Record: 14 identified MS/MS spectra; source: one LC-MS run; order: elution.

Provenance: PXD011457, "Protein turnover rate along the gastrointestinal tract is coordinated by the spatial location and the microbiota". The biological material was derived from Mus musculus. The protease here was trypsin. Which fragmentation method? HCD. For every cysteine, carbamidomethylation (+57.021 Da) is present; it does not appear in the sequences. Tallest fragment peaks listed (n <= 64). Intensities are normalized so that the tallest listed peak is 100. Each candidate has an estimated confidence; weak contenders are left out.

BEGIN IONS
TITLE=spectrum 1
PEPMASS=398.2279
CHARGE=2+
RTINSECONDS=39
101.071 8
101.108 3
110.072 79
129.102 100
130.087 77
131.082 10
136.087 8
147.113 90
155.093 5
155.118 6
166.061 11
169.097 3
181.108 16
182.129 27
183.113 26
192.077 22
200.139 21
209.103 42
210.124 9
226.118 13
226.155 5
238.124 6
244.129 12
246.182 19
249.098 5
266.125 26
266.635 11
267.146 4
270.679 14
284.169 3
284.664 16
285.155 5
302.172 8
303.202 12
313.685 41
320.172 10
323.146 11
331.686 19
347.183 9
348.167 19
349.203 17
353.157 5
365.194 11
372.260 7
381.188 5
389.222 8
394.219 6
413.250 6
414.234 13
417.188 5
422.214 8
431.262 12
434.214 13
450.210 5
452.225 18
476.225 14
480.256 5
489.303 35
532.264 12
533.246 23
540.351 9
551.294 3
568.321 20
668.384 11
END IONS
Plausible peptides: {"QVHQGVK": 0.99}
Monoisotopic mass: 794.4399 Da | Protein's organism: Mus musculus
Interpreted peaks: a(1) at 101.071, imm K at 101.108, imm H at 110.072, y(1)-H2O at 129.102, y(1)-NH3 at 130.087, y(1) at 147.113, a(2) at 200.139, b(2)-H2O at 210.124, b(4)-H2O++ at 238.124, y(2) at 246.182, int HQ at 266.125, b(5)-H2O++ at 266.635, y(5)++ at 284.664, int QGV at 285.155, y(3) at 303.202, int HQG at 323.146, b(3)-H2O at 347.183, b(3)-NH3 at 348.167, b(3) at 365.194, precursor-H2O++ at 389.222, y(4)-H2O at 413.250, y(4)-NH3 at 414.234, int VHQG at 422.214, y(4) at 431.262, b(4)-NH3 at 476.225, b(5)-H2O at 532.264, b(5)-NH3 at 533.246, y(5)-NH3 at 551.294, y(5) at 568.321

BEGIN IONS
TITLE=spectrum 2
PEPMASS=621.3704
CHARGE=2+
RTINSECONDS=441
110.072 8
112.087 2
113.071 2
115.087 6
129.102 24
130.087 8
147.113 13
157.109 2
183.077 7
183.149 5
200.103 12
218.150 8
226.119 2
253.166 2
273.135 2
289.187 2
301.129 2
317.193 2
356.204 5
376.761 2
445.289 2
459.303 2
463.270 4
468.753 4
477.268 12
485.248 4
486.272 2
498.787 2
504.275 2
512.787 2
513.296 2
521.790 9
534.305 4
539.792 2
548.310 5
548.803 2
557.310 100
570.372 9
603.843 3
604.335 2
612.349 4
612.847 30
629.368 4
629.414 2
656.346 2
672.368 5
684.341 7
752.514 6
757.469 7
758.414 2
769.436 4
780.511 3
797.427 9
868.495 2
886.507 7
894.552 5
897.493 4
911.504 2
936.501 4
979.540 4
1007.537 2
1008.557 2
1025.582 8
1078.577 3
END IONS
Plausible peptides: {"RVVSKPINSNK": 0.90}
Monoisotopic mass: 1240.7252 Da | Protein's organism: Mus musculus
Interpreted peaks: imm R-NH3 at 112.087, y(1)-H2O at 129.102, y(1)-NH3 at 130.087, y(1) at 147.113, y(5)-H2O at 557.310, b(5) at 570.372, y(6) at 672.368, a(7) at 752.514, b(7) at 780.511, b(8) at 894.552
Another precursor seems to contribute: AQREQAIRAAK (2+), giving b(2) at 200.103, y(2) at 218.150, y(3) at 289.187, b(3) at 356.204, y(4) at 445.289, b(4) at 485.248, y(6) at 629.414, b(6) at 684.341, y(7) at 757.469, b(7) at 797.427, y(8) at 886.507

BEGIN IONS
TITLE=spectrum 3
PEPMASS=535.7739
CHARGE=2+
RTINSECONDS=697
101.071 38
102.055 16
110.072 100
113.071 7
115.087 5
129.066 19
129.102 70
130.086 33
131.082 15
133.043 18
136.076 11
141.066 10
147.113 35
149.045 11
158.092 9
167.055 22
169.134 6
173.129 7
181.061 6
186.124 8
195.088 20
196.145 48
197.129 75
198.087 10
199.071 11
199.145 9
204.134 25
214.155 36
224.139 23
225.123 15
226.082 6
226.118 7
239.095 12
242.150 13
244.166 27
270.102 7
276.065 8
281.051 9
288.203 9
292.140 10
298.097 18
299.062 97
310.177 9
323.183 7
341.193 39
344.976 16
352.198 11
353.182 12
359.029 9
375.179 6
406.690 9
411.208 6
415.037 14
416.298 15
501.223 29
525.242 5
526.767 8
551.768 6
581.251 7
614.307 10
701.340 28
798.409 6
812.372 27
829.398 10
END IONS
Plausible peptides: {"QLQSLCHGK": 0.99}
Monoisotopic mass: 1069.5339 Da | Protein's organism: Mus musculus
Interpreted peaks: a(1) at 101.071, imm H at 110.072, y(1)-H2O at 129.102, y(1)-NH3 at 130.086, imm C(cam) at 133.043, y(1) at 147.113, y(2)-H2O at 186.124, int HG at 195.088, y(2) at 204.134, a(2) at 214.155, b(2)-H2O at 224.139, b(2)-NH3 at 225.123, b(2) at 242.150, int CH-CO at 270.102, int CH at 298.097, y(3)-H2O at 323.183, y(3) at 341.193, b(3)-H2O at 352.198, b(3)-NH3 at 353.182, y(7)-NH3++ at 406.690, y(4) at 501.223, precursor-H2O++ at 526.767, y(5) at 614.307, y(6) at 701.340, y(7)-NH3 at 812.372, y(7) at 829.398

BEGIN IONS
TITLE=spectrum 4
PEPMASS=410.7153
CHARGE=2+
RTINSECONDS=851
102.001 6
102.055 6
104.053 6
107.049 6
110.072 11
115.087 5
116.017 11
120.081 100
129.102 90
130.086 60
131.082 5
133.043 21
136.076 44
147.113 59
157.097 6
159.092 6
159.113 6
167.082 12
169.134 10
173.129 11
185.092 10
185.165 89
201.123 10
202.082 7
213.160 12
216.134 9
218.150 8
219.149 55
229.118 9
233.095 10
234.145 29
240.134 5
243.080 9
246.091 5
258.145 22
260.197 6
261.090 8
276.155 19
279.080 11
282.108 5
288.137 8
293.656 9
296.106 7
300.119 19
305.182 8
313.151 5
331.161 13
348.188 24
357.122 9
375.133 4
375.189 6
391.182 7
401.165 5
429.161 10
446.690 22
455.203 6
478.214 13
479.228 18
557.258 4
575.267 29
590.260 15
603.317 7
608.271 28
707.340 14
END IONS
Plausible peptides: {"LVEMNSK": 0.99}
Monoisotopic mass: 819.4160 Da
Interpreted peaks: imm E at 102.055, imm M at 104.053, y(1)-H2O at 129.102, y(1)-NH3 at 130.086, y(1) at 147.113, a(2) at 185.165, b(2) at 213.160, y(2)-H2O at 216.134, y(2) at 234.145, y(3)-NH3 at 331.161, y(3) at 348.188, int EMN-H2O at 357.122, int EMN at 375.133, y(4) at 479.228, y(5)-H2O at 590.260, y(5) at 608.271, y(6) at 707.340

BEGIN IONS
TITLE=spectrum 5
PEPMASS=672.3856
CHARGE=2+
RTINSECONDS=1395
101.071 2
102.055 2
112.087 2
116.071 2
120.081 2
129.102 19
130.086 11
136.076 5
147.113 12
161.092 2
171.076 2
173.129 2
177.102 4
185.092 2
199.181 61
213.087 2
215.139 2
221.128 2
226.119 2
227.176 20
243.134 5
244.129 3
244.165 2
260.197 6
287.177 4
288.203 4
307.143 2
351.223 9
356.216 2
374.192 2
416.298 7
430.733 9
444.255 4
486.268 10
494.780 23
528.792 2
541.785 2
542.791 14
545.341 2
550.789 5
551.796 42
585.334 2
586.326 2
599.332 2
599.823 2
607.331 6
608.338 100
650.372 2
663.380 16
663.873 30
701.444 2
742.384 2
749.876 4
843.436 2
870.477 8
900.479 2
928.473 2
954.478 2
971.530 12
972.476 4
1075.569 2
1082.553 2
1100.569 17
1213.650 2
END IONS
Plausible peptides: {"LIETGERERLK": 0.99}
Monoisotopic mass: 1342.7569 Da | Protein's organism: Mus musculus
Interpreted peaks: imm E at 102.055, imm R-NH3 at 112.087, y(1)-H2O at 129.102, y(1)-NH3 at 130.086, y(1) at 147.113, a(2) at 199.181, int IE-CO at 215.139, b(2) at 227.176, int IE at 243.134, y(2) at 260.197, y(5)++ at 351.223, b(3) at 356.216, y(3) at 416.298, y(7)++ at 444.255, y(8)-NH3++ at 486.268, y(8)++ at 494.780, b(9)++ at 542.791, y(4) at 545.341, y(9)-NH3++ at 550.789, b(10)++ at 599.332, y(10)-NH3++ at 607.331, precursor-H2O++ at 663.380, precursor-NH3++ at 663.873, y(5) at 701.444, y(7)-NH3 at 870.477, a(8) at 900.479, b(8) at 928.473, y(8)-NH3 at 971.530, y(9)-NH3 at 1100.569, y(10)-NH3 at 1213.650

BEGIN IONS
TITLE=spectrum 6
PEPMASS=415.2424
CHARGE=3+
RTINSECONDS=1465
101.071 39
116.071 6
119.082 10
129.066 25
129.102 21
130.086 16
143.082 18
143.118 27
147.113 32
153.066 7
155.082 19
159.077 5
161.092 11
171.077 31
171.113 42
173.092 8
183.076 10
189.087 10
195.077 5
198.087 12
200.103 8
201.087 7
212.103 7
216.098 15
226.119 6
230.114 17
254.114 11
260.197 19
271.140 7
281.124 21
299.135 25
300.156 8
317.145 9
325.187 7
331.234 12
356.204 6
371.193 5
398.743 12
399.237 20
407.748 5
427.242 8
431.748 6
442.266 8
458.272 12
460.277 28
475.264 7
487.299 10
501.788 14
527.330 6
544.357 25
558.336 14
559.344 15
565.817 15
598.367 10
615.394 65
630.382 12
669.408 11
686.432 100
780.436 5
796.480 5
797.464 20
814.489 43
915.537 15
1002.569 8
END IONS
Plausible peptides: {"IGASTQAAQRLK": 0.99}
Monoisotopic mass: 1242.7044 Da | Protein's organism: Mus musculus
Interpreted peaks: imm Q at 101.071, int GA at 129.066, y(1)-H2O at 129.102, y(1)-NH3 at 130.086, int AA at 143.082, a(2) at 143.118, y(1) at 147.113, int AS at 159.077, int ST-CO at 161.092, int ST-H2O at 171.077, b(2) at 171.113, int ST at 189.087, int GAS-H2O at 198.087, int QA at 200.103, int TQ-H2O at 212.103, int GAS at 216.098, int TQ at 230.114, y(2) at 260.197, int QAA at 271.140, int STQ-H2O at 299.135, int STQ at 317.145, int AQR at 356.204, y(7)-NH3++ at 399.237, y(7)++ at 407.748, int AAQR at 427.242, y(8)++ at 458.272, y(9)++ at 501.788, y(4)-NH3 at 527.330, y(4) at 544.357, y(11)++ at 565.817, y(5)-NH3 at 598.367, y(5) at 615.394, y(6)-NH3 at 669.408, y(6) at 686.432, y(7)-NH3 at 797.464, y(7) at 814.489, y(8) at 915.537, y(9) at 1002.569

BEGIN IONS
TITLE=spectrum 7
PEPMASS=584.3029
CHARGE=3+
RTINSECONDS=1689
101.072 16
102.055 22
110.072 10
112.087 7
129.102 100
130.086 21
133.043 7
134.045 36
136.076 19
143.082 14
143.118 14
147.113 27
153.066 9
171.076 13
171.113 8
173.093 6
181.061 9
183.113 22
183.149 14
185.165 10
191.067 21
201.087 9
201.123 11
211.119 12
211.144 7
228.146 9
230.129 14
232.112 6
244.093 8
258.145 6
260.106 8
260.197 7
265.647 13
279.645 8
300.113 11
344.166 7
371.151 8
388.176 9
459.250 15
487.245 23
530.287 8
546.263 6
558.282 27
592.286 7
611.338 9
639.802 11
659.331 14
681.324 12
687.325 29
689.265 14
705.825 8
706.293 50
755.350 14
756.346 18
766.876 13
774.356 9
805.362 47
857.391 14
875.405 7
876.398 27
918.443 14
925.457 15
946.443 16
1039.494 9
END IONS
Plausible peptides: {"KVIDQQNGLYRCEK": 0.90}
Monoisotopic mass: 1749.8832 Da | Protein's organism: Mus musculus
Interpreted peaks: imm Q at 101.072, imm E at 102.055, imm R-NH3 at 112.087, y(1)-H2O at 129.102, y(1)-NH3 at 130.086, imm C(cam) at 133.043, imm Y at 136.076, y(1) at 147.113, b(2)-NH3 at 211.144, y(2)-H2O at 258.145, y(4) at 592.286, y(10)-NH3++ at 639.802, y(11)++ at 705.825, y(5) at 755.350, y(7) at 925.457, y(8) at 1039.494

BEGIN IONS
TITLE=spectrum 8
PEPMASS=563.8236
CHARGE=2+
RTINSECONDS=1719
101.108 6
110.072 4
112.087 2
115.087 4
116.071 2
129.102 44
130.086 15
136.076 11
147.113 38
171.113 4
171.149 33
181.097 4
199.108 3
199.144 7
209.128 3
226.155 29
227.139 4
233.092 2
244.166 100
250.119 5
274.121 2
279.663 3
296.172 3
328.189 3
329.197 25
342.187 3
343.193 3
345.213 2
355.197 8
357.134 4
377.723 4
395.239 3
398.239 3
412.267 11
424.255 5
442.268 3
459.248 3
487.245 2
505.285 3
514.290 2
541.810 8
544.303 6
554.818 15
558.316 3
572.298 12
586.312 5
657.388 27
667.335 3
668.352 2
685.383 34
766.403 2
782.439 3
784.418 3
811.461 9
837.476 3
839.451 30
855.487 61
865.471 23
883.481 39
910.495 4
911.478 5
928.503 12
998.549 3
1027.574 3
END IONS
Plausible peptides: {"VVGRCLPTPK": 0.99}
Monoisotopic mass: 1125.6328 Da | Protein's organism: Mus musculus
Interpreted peaks: imm K at 101.108, imm R-NH3 at 112.087, y(1)-H2O at 129.102, y(1)-NH3 at 130.086, y(1) at 147.113, int PT-CO at 171.113, a(2) at 171.149, int PT-H2O at 181.097, int PT at 199.108, b(2) at 199.144, y(2)-H2O at 226.155, y(2)-NH3 at 227.139, y(2) at 244.166, int CL at 274.121, y(3)-NH3 at 328.189, b(6)++ at 343.193, y(3) at 345.213, b(4)-NH3 at 395.239, b(4) at 412.267, y(4)-H2O at 424.255, y(4) at 442.268, int GRCL at 487.245, y(9)-H2O++ at 505.285, y(9)++ at 514.290, a(5) at 544.303, precursor-H2O++ at 554.818, b(5) at 572.298, a(6) at 657.388, b(6)-NH3 at 668.352, b(6) at 685.383, b(7) at 782.439, a(8) at 855.487, b(8)-H2O at 865.471, b(8) at 883.481, y(8)-H2O at 910.495, y(8)-NH3 at 911.478, y(8) at 928.503, y(9) at 1027.574

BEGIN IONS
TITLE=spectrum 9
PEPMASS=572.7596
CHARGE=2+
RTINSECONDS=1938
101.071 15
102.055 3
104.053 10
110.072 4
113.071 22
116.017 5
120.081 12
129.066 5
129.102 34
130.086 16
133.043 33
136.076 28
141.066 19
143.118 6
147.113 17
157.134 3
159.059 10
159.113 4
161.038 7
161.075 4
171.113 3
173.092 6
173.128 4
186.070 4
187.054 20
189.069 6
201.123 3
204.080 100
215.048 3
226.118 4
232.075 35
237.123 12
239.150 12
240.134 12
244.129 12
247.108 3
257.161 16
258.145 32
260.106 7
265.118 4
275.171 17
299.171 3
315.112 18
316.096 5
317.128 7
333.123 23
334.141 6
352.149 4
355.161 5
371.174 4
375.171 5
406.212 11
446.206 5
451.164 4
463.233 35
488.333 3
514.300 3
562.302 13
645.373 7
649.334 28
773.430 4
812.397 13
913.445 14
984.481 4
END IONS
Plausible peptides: {"CATYSVGMQK": 0.99}
Monoisotopic mass: 1143.5053 Da | Protein's organism: Mus musculus
Interpreted peaks: imm Q at 101.071, imm M at 104.053, y(1)-H2O at 129.102, y(1)-NH3 at 130.086, a(1) at 133.043, imm Y at 136.076, y(1) at 147.113, int GM-CO at 161.075, int AT at 173.092, int GM at 189.069, a(2) at 204.080, int SVG-H2O at 226.118, b(2) at 232.075, int TY-CO at 237.123, int SVG at 244.129, int TY-H2O at 247.108, y(2)-H2O at 257.161, y(2)-NH3 at 258.145, int MQ at 260.106, int TY at 265.118, y(2) at 275.171, b(3)-H2O at 315.112, int GMQ at 317.128, b(3) at 333.123, int TYS-H2O at 334.141, int TYS at 352.149, int SVGM at 375.171, y(3) at 406.212, y(4)-NH3 at 446.206, y(4) at 463.233, y(5) at 562.302, y(6) at 649.334, y(7) at 812.397, y(8) at 913.445, y(9) at 984.481

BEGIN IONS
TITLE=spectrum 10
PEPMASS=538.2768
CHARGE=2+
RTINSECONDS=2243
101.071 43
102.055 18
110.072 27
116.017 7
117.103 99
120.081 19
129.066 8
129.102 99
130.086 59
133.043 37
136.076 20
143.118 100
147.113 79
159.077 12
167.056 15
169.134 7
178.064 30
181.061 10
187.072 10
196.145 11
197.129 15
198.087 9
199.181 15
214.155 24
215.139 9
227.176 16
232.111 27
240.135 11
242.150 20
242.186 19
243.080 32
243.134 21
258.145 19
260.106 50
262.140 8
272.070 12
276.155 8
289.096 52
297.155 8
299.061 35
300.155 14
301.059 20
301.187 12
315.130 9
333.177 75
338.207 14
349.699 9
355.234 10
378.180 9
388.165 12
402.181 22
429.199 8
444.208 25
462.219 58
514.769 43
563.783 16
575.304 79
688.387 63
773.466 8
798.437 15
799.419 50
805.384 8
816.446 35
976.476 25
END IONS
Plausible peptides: {"VCQILEGEK": 0.99}
Monoisotopic mass: 1074.5379 Da | Protein's organism: Mus musculus
Interpreted peaks: imm Q at 101.071, imm E at 102.055, y(1)-H2O at 129.102, y(1)-NH3 at 130.086, imm C(cam) at 133.043, y(1) at 147.113, a(2) at 232.111, y(2)-H2O at 258.145, b(2) at 260.106, y(2) at 276.155, int LEG at 300.155, y(3) at 333.177, int QIL at 355.234, b(3) at 388.165, int CQI at 402.181, int LEGE at 429.199, y(4)-H2O at 444.208, y(4) at 462.219, y(5) at 575.304, y(6) at 688.387, y(7)-H2O at 798.437, y(7)-NH3 at 799.419, y(7) at 816.446, y(8) at 976.476

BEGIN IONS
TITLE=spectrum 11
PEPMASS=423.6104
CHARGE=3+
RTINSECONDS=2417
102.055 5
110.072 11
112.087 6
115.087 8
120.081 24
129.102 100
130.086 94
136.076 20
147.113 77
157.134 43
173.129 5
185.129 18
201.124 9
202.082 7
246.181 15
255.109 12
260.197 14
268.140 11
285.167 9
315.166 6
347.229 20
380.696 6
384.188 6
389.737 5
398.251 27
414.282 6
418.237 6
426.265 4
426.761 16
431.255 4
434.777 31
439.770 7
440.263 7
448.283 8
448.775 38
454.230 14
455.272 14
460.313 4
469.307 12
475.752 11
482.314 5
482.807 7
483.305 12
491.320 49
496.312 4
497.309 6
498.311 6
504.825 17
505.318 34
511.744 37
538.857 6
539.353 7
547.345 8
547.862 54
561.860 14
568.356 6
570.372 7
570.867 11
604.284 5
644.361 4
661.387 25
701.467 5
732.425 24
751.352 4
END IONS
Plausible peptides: {"QRVAIARTILK": 0.99}
Monoisotopic mass: 1267.8088 Da | Protein's organism: Mus musculus
Interpreted peaks: imm R-NH3 at 112.087, y(1)-H2O at 129.102, y(1)-NH3 at 130.086, y(1) at 147.113, y(2) at 260.197, b(2)-NH3 at 268.140, b(2) at 285.167, b(7)-NH3++ at 389.737, b(7)++ at 398.251, b(8)-H2O++ at 439.770, b(8)-NH3++ at 440.263, b(8)++ at 448.775, b(4) at 455.272, b(9)-H2O++ at 496.312, b(9)++ at 505.318, b(10)++ at 561.860, b(5) at 568.356, y(6) at 701.467

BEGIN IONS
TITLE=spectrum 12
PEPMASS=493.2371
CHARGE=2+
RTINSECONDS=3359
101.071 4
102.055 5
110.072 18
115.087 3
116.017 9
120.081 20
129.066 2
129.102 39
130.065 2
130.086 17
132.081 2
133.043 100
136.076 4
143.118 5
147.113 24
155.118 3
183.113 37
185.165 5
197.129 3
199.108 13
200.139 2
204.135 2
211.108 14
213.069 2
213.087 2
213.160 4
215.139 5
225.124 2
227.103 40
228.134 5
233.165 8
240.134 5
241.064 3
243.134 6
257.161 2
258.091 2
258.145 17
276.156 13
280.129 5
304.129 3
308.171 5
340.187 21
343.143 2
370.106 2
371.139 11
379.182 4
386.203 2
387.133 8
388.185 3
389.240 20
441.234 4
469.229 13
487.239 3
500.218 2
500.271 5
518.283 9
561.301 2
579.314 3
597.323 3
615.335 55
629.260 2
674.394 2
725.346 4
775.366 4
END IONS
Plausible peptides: {"(pyro)-QVCPELEK": 0.99}
Monoisotopic mass: 984.4586 Da | Protein's organism: Mus musculus
Interpreted peaks: imm Q at 101.071, imm E at 102.055, y(1)-H2O at 129.102, y(1)-NH3 at 130.086, imm C(cam) at 133.043, y(1) at 147.113, a(2) at 183.113, b(2) at 211.108, y(2)-H2O at 258.145, y(2) at 276.156, y(5)++ at 308.171, int PEL at 340.187, a(3) at 343.143, b(3) at 371.139, y(6)-H2O++ at 379.182, int CPE at 387.133, y(6)++ at 388.185, y(3) at 389.240, int PELE at 469.229, int CPEL at 500.218, y(4)-H2O at 500.271, y(4) at 518.283, y(5)-H2O at 597.323, y(5) at 615.335, y(6) at 775.366

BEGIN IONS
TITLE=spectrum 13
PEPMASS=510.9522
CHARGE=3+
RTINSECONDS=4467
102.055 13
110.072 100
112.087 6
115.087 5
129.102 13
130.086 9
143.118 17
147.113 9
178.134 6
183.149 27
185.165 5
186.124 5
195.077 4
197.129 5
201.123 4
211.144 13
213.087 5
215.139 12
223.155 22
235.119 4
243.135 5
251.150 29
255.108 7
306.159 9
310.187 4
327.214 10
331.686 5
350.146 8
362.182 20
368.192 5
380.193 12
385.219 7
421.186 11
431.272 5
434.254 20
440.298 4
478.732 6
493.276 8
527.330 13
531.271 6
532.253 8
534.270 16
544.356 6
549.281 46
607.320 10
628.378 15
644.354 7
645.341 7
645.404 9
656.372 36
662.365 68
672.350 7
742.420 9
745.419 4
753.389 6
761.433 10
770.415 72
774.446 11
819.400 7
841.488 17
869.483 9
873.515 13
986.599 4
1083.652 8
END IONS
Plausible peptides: {"GIRLSENVIDRMK": 0.99}
Monoisotopic mass: 1529.8348 Da | Protein's organism: Mus musculus
Interpreted peaks: imm E at 102.055, imm R-NH3 at 112.087, y(1)-H2O at 129.102, y(1)-NH3 at 130.086, a(2) at 143.118, y(1) at 147.113, int LS at 201.123, b(3)-NH3 at 310.187, b(3) at 327.214, y(5)++ at 331.686, int IDR at 385.219, y(3) at 434.254, b(4) at 440.298, b(5) at 527.330, y(4)-H2O at 531.271, y(4)-NH3 at 532.253, y(4) at 549.281, a(6) at 628.378, y(5)-H2O at 644.354, y(5)-NH3 at 645.341, b(6) at 656.372, y(5) at 662.365, a(7) at 742.420, b(7)-NH3 at 753.389, y(6) at 761.433, b(7) at 770.415, a(8) at 841.488, b(8) at 869.483
Another precursor seems to contribute: HLEINPDHPIVETLRQK (4+), giving b(2) at 251.150, b(3) at 380.193, y(3) at 431.272, b(4) at 493.276, y(4) at 544.356, b(5) at 607.320, y(5) at 645.404, y(6) at 774.446, b(7) at 819.400, y(7) at 873.515, y(8) at 986.599, y(9) at 1083.652

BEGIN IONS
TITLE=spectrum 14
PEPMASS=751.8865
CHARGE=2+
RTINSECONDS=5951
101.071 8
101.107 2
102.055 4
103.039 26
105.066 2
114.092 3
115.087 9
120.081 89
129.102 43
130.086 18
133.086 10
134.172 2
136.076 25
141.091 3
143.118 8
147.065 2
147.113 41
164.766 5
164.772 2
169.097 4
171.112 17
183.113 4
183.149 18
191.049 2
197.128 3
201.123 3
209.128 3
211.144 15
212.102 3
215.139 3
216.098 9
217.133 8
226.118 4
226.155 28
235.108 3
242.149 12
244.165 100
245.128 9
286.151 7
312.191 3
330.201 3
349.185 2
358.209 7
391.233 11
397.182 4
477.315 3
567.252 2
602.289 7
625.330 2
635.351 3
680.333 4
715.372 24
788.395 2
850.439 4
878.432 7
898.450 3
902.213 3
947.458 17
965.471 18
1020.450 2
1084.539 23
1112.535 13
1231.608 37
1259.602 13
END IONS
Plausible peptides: {"(ac)-SRQSTLYSFFPK": 0.99}
Monoisotopic mass: 1501.7565 Da | Protein's organism: Mus musculus
Interpreted peaks: imm Q at 101.071, imm K at 101.107, a(1) at 102.055, imm F at 120.081, y(1)-H2O at 129.102, y(1)-NH3 at 130.086, imm Y at 136.076, y(1) at 147.113, int TL-H2O at 197.128, int TL at 215.139, int QS at 216.098, int FP-CO at 217.133, y(2)-H2O at 226.155, int SF at 235.108, y(2) at 244.165, int FP at 245.128, b(2) at 286.151, b(6)-H2O++ at 349.185, y(3) at 391.233, b(3)-NH3 at 397.182, b(5) at 602.289, y(5) at 625.330, b(6) at 715.372, y(6) at 788.395, a(7) at 850.439, b(7) at 878.432, b(8)-H2O at 947.458, b(8) at 965.471, a(9) at 1084.539, b(9) at 1112.535, a(10) at 1231.608, b(10) at 1259.602